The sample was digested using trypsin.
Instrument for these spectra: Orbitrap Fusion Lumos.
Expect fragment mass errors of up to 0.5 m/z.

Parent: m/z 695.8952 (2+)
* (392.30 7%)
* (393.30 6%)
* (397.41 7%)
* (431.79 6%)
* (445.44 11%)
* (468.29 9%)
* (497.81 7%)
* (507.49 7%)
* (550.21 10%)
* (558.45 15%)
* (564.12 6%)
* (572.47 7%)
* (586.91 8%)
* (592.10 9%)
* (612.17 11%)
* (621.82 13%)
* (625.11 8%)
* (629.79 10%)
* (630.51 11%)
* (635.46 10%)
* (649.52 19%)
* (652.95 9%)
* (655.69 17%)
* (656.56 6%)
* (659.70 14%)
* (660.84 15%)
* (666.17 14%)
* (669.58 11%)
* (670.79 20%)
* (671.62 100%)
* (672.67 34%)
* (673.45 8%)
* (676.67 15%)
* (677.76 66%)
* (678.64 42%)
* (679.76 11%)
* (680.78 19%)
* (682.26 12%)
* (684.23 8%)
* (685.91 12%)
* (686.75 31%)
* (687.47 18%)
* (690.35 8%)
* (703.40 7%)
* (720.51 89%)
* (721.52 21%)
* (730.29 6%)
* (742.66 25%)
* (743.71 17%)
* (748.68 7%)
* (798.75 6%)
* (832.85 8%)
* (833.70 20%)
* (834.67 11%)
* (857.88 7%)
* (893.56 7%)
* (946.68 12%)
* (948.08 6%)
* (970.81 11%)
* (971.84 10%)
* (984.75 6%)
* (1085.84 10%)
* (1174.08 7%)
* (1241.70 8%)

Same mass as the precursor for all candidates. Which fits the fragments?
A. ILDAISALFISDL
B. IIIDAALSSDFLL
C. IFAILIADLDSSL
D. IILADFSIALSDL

Selected: C, IFAILIADLDSSL. b and y ions matched in the spectrum: 1 for A, 2 for B, 11 for C and 1 for D.

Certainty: confident
Annotation:
* 671.62 = b6
* 720.51 = y7
* 672.67 = b6 isotope
* 686.75 = precursor-H2O++
* 742.66 = b7
* 721.52 = y7 isotope
* 833.70 = y8
* 649.52 = y6
* 558.45 = b5
* 946.68 = y9
* 445.44 = b4
* 970.81 = b9
* 834.67 = y8 isotope
* 1085.84 = b10